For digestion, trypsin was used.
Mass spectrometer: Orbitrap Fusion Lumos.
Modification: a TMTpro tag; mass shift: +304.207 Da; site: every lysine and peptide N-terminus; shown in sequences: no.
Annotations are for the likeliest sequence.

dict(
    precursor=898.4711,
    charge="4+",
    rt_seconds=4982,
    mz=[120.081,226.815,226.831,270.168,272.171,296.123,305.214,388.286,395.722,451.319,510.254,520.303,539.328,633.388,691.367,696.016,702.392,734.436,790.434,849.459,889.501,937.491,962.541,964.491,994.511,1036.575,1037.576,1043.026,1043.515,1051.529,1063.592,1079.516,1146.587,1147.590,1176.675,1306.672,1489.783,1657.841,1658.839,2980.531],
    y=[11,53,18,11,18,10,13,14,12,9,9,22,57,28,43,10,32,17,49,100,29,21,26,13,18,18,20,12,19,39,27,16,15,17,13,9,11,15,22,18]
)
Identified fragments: 272.171 -> y2 +PR, 539.328 -> y5 +PAV, 270.168 -> y5^2, 702.392 -> y6 +Y, 962.541 -> y8 +IF, 1063.592 -> y9 +T, 1176.675 -> y10 +L, 520.303 -> b2 +SQ, 633.388 -> b3 +L, 734.436 -> b4 +T, 849.459 -> b5 +D, 964.491 -> b6 +D, 1079.516 -> b7 +D, 937.491 -> b11^2, 994.511 -> b12^2 +N, 1051.529 -> b13^2 +N, 1043.026 -> b13-NH3^2, 120.081 -> imm(F), 305.214 -> tag ion
Candidate sequences:
- SQLTDDDSQFKNNPSELTIFYPAVPR, 0.99
Mods: only the fixed ones
Chemical formula: C148[13C]14H250N36[15N]4O51
Theoretical neutral mass: 3589.8550 Da
Matched intensity: 54%
Cleavages seen: 15 of 25
Measured neutral mass: 3589.855 Da
Order not fixed by the main ion series: S1-Q2, S8-K11, P14-E16, I19-F20, P22-V24, P25-R26